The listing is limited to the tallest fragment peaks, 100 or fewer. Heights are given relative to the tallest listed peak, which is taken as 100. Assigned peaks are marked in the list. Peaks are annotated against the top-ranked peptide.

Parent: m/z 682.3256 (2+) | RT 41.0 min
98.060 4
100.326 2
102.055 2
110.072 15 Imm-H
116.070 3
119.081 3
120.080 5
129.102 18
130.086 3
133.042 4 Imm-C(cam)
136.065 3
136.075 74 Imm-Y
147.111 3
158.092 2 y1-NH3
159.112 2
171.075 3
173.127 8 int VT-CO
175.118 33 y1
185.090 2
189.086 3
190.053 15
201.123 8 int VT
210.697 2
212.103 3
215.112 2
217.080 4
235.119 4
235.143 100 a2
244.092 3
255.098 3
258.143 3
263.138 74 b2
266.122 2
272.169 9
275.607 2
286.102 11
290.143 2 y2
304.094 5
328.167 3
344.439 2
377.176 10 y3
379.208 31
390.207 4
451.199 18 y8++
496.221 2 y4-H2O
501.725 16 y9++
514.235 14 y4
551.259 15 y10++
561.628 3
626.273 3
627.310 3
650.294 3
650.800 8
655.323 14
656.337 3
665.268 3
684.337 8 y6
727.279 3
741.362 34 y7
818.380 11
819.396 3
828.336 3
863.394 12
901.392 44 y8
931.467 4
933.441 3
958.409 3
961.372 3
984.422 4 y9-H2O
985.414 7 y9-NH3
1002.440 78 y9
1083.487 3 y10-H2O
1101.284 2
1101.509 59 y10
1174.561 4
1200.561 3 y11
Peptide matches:
  YVVTC[+57.0215]GGLHSDR: high
PTMs: carbamidomethylation on C5
Monoisotopic mass: 1362.6350 Da
Precursor error: +1.2 ppm
Share of listed intensity explained: 72%
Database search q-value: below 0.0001
Organism: Mytilus edulis
Precursor neutral mass: 1362.637 Da
Residues whose order the peaks leave open: G7-L8

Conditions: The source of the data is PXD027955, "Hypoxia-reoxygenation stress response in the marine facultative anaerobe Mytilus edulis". The sample comes from Mytilus edulis. Experimental condition: material: digestive gland mitochondria; extract: phosphoprotein enrichment; treatment: normoxic control. enzyme=trypsin. Instrument: Q Exactive.